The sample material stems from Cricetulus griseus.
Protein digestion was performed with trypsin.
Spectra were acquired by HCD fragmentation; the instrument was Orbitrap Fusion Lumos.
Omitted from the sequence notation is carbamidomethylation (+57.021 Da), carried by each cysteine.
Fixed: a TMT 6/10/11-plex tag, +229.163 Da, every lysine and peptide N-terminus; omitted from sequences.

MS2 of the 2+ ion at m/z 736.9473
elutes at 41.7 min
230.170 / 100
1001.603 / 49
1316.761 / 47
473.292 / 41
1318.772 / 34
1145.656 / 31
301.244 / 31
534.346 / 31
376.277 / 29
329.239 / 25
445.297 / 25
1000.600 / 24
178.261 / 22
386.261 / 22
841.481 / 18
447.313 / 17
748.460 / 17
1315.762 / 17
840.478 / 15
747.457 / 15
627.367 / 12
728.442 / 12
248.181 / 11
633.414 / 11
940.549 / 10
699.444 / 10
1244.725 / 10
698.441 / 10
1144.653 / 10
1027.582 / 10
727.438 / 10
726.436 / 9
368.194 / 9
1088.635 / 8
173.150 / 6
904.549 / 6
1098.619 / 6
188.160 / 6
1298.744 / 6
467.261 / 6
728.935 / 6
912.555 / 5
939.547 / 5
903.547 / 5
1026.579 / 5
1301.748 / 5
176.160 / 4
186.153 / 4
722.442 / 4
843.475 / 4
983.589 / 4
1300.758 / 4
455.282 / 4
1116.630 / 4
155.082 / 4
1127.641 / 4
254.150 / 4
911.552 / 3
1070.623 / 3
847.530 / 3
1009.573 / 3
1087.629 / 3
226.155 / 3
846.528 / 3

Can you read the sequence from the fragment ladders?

A neutral mass of 1471.880 Da follows from the precursor at m/z 736.9473 with charge 2+.

The y ladder begins at 19.018 (water plus a proton) and is read from the C-terminus:
y1 376.277: +357.259 = K(+229.16)
y2 447.313: +71.036 = A
y3 534.346: +87.033 = S
y4 633.414: +99.068 = V
y5 747.457: +114.043 = N
y6 846.528: +99.071 = V
y7 903.547: +57.019 = G
y8 1000.600: +97.053 = P
y9 1087.629: +87.029 = S
y10 1144.653: +57.024 = G
From: last y ion; to: whole peptide (MH+); difference: 328.23 = V with the terminal +229.16

We read the b series from the N-terminus, starting from a proton (1.007):
b1 329.239: +328.232 = V with the terminal +229.16
b2 386.261: +57.022 = G
b3 473.292: +87.031 = S
b5 627.367: +154.075 = a gap consistent with G + P
b6 726.436: +99.069 = V
b7 840.478: +114.042 = N
b8 939.547: +99.069 = V
b9 1026.579: +87.032 = S
Whole peptide (MH+, less water) minus the last b ion: 428.30 = a gap consistent with A + K(+229.16)

matched_peptide = VGSPGVNVSAK; calculated_mass = 1471.876 Da.

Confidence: very strong
Annotated peaks: 376.28 [y1], 447.31 [y2], 534.35 [y3], 633.41 [y4], 747.46 [y5], 846.53 [y6], 903.55 [y7], 1000.60 [y8], 1087.63 [y9], 1144.65 [y10], 329.24 [b1], 386.26 [b2], 473.29 [b3], 627.37 [b5], 726.44 [b6], 840.48 [b7], 939.55 [b8], 1026.58 [b9], 455.28 [b3-H2O], 301.24 [a1], 445.30 [a3], 698.44 [a6], 911.55 [a8], 155.08 [int PG], 254.15 [int PGV], 368.19 [int PGVN], 467.26 [int PGVNV], 230.17 [tag ion], 904.55 [y7+i]